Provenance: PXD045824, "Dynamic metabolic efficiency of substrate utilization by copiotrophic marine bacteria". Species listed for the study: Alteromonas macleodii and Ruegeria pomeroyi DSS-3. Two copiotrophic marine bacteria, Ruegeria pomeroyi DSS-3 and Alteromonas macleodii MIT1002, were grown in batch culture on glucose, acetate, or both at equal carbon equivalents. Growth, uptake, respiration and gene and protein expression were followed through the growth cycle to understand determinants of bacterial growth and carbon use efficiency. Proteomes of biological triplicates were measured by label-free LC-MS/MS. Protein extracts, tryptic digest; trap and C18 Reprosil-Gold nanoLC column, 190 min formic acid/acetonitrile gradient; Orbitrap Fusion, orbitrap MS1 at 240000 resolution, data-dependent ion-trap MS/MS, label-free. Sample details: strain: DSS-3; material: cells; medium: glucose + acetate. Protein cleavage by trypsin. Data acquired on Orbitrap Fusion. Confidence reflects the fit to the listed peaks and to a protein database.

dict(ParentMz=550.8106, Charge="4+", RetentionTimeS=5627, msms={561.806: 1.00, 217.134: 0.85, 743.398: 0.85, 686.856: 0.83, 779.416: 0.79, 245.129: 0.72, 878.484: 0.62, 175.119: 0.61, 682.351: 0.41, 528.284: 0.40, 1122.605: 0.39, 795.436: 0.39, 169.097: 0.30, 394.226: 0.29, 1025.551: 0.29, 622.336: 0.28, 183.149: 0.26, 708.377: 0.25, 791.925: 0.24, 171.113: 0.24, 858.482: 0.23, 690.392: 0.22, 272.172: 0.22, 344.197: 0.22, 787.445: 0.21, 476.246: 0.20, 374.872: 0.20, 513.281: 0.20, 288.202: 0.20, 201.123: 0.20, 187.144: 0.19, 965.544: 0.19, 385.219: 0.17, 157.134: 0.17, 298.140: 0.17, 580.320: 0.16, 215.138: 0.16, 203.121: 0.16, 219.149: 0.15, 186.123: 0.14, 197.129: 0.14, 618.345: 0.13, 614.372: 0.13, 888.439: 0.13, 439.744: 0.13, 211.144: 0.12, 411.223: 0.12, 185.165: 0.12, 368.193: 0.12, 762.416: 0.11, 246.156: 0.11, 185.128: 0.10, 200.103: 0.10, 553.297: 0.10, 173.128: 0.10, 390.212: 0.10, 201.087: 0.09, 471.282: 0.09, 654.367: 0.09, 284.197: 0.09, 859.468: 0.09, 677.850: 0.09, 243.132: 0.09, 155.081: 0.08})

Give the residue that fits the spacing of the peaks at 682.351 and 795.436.
gap=113.085; residue=leucine or isoleucine (L/I); residue mass=113.084

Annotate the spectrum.
internal-AL-CO at 157.13, b2-NH3 at 169.10, internal-VA at 171.11, y1 at 175.12, internal-LP-CO at 183.15, internal-AL at 185.13, b2 at 186.12, internal-AQ at 200.10, internal-AE at 201.09, internal-LP at 211.14, internal-EI-CO at 215.14, internal-PF-CO at 217.13, internal-EI at 243.13, internal-PF at 245.13, internal-IVA at 284.20, internal-PAE at 298.14, internal-PFV at 344.20, b4-NH3 at 368.19, y9+++ at 374.87, b4 at 385.22, y6++ at 390.21, internal-PAEI at 411.22, y7++ at 439.74, y8++ at 513.28, y9-NH3++ at 553.30, y9++ at 561.81, y4 at 580.32, y10++ at 618.35, b7 at 682.35, y5 at 708.38, y6 at 779.42, b8 at 795.44, b17-NH3++ at 859.47, y7 at 878.48, b10 at 965.54, y8 at 1025.55, y9 at 1122.61

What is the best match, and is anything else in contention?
{"GKAQPAEIVALPFVAQNYKR": 0.99}

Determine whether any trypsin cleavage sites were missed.
The enzyme failed to cut after K2 and K19, giving a count of 2.